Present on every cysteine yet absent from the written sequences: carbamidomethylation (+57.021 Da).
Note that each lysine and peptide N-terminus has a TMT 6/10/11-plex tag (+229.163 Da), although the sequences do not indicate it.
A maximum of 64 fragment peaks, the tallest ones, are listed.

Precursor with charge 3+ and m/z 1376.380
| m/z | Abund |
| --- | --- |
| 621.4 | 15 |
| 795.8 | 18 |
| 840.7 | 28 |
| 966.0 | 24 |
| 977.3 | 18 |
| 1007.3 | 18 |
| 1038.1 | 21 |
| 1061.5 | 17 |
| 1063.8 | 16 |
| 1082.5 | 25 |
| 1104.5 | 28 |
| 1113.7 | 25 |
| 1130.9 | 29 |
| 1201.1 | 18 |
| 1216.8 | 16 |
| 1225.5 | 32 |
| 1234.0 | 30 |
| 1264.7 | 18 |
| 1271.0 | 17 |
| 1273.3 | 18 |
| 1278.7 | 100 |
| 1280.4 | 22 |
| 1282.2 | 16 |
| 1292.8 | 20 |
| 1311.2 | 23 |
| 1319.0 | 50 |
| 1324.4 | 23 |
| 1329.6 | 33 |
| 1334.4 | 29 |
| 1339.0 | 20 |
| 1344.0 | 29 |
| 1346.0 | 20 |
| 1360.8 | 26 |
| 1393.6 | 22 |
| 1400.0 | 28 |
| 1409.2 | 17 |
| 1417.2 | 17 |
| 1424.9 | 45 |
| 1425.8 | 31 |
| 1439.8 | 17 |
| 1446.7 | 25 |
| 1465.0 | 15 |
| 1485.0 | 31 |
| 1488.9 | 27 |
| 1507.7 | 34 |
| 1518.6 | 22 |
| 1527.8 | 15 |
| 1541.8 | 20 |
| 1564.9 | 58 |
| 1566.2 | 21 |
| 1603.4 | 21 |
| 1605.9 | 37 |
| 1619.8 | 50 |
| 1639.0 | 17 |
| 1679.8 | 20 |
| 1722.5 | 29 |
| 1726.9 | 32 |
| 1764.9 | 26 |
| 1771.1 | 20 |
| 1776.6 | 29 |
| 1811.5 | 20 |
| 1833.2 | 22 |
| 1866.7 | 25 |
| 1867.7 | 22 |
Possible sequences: {"KEAESCDCLQGFQLTHSLGGGTGSGMGTLLISK": "70%", "KEAESCDCLQGFQLTHSLGGGTGSGMGTLLLSK": "30%"}
Mass alone cannot separate the I and L versions.
What each peak is for the first candidate: 840.7 is b10^2+, 1113.7 is b15^2+ or y21-18^2+, 1225.5 is b17^2+, 1273.3 is b18-18^2+, 1278.7 is b7, 1282.2 is b18^2+, 1292.8 is y11, 1393.6 is y12, 1409.2 is b22-18^2+, 1424.9 is y26^2+, 1446.7 is b23^2+, 1507.7 is y14, 1518.6 is b25^2+, 1564.9 is y15, 1679.8 is b10, 1764.9 is y17, 1771.1 is y32^2+, 1776.6 is b30^2+, 1833.2 is b31^2+

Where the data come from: The sample was sourced from Homo sapiens. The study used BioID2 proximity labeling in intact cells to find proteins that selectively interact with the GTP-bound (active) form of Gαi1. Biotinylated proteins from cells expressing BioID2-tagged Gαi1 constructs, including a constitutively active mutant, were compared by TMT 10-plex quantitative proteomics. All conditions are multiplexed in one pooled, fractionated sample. Digestion: trypsin. Mass spectrometer Orbitrap Fusion, fragmentation CID. Low-resolution MS/MS; allow 0.5 m/z on fragment masses.